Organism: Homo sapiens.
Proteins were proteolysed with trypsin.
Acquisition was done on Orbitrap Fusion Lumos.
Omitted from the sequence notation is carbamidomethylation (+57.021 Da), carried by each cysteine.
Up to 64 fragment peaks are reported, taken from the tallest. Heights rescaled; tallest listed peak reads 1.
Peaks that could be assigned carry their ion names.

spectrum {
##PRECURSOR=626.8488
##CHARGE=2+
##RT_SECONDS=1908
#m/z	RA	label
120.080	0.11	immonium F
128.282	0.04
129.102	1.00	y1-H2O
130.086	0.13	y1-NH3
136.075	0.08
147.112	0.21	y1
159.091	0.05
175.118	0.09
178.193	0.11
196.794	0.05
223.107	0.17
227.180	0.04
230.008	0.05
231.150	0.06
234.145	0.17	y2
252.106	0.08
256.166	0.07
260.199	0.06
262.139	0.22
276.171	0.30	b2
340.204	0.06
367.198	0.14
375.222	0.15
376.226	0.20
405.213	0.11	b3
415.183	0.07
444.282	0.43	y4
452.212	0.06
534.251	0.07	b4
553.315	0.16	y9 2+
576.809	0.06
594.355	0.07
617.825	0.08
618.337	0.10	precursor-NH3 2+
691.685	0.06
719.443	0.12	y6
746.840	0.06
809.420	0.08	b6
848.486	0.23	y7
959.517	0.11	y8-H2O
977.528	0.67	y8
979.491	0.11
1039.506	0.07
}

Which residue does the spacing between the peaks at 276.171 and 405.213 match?
The gap comes to 129.042. The residue that fits is glutamate (E), residue mass 129.043.

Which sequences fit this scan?
FKEEFKPLSK - 99%

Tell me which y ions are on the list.
y1, y2, y4, y6, y7, y8 and y9.